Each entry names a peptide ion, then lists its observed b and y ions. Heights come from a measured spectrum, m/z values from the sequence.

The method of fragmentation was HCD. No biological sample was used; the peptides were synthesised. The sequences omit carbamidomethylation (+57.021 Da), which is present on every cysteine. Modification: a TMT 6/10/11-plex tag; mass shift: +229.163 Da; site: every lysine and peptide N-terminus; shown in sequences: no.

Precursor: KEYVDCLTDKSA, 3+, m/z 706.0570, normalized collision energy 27
489.805=167 [b4^2]|534.345=333 [y3]|547.318=1000 [b5^2]|627.334=167 [b6^2]|683.876=333 [b7^2]|
750.419=167 [y5]|791.913=167 [b9^2]|1023.534=167 [y7]

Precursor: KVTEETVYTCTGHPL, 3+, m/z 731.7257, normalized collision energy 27
132.102=32 [y1]|229.155=1000 [y2]|343.752=65 [b2^2]|366.214=65 [y3]|394.276=48 [b3^2]|
423.235=32 [y4]|458.797=97 [b4^2]|523.318=177 [b5^2]|573.842=290 [b6^2]|623.376=484 [b7^2]|
684.313=65 [y6]|704.908=403 [b8^2]|755.432=339 [b9^2]|785.361=48 [y7]|835.447=129 [b10^2]|
885.971=177 [b11^2]|914.482=629 [b12^2]|948.424=97 [y8]|983.011=435 [b13^2]

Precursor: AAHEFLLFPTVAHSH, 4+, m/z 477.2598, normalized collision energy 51
156.077=220 [y1]|190.587=10 [y3^2]|226.106=20 [y4^2]|243.109=180 [y2]|255.155=640 [b3^2]|
301.207=140 [b1]|319.677=1000 [b4^2]|372.244=380 [b2]|380.168=40 [y3]|393.211=330 [b5^2]|
449.753=30 [b6^2]|451.205=20 [y4]|509.303=220 [b3]|638.346=110 [b4]|785.414=30 [b5]

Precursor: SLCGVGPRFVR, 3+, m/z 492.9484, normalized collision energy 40
175.119=900 [y1]|274.187=90 [y2]|317.202=350 [b1]|337.708=50 [y5^2]|366.219=70 [y6^2]|
415.753=30 [y7^2]|421.256=230 [y3]|430.286=450 [b2]|444.264=80 [y8^2]|524.279=130 [y9^2]|
528.795=240 [b8^2]|580.821=130 [y10^2]|590.317=430 [b3]|602.329=60 [b9^2]|647.338=1000 [b4]|
651.863=110 [b10^2]|674.410=30 [y5]|731.431=90 [y6]|746.407=120 [b5]|803.428=100 [b6]|
830.500=30 [y7]|887.521=40 [y8]|900.481=20 [b7]|1047.552=50 [y9]

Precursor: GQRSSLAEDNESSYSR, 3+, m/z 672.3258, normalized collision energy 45
175.119=750 [y1]|262.151=180 [y2]|286.179=200 [b3^2]|287.192=170 [b1]|329.695=90 [b4^2]|
373.211=190 [b5^2]|415.250=270 [b2]|425.214=150 [y3]|429.753=150 [b6^2]|465.272=230 [b7^2]|
512.246=230 [y4]|529.793=270 [b8^2]|571.351=30 [b3]|587.307=1000 [b9^2]|599.278=580 [y5]|
644.328=480 [b10^2]|658.383=30 [b4]|708.849=260 [b11^2]|745.415=80 [b5]|752.365=120 [b12^2]|
795.881=30 [b13^2]|842.364=620 [y7]|858.500=60 [b6]|920.929=60 [b15^2]|957.391=260 [y8]|
1058.579=50 [b8]|1086.433=180 [y9]|1157.471=240 [y10]|1173.606=110 [b9]|1270.555=80 [y11]|
1287.649=40 [b10]|1357.587=60 [y12]|1444.619=70 [y13]

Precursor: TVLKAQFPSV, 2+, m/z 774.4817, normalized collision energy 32
205.118=30 [y2]|302.171=240 [y3]|331.218=70 [b1]|430.286=70 [b2]|449.239=90 [y4]|
486.336=80 [b5^2]|543.370=50 [b3]|550.366=590 [b6^2]|623.900=1000 [b7^2]|672.426=40 [b8^2]|
715.942=150 [b9^2]|900.628=30 [b4]|971.665=30 [b5]|1005.593=30 [y7]|1099.724=90 [b6]|
1118.677=30 [y8]|1217.745=30 [y9]|1246.792=70 [b7]

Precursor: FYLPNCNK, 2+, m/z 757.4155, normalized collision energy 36
376.276=100 [y1]|377.239=400 [b1]|431.226=50 [y5^2]|487.768=10 [y6^2]|490.319=80 [y2]|
540.302=700 [b2]|650.349=110 [y3]|653.386=490 [b3]|750.439=10 [b4]|764.392=90 [y4]|
861.445=1000 [y5]|864.482=30 [b5]|974.529=160 [y6]|1024.512=20 [b6]|1137.592=130 [y7]

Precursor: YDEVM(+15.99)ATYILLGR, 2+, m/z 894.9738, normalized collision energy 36
175.119=430 [y1]|232.140=150 [y2]|345.224=70 [y3]|393.234=320 [b1]|458.309=130 [y4]|
508.260=1000 [b2]|571.393=70 [y5]|637.303=600 [b3]|734.456=230 [y6]|736.371=420 [b4]|
835.504=130 [y7]|906.541=440 [y8]|954.444=30 [b6]|1055.492=70 [b7]|1281.687=30 [y11]|
1331.639=30 [b9]|1396.714=20 [y12]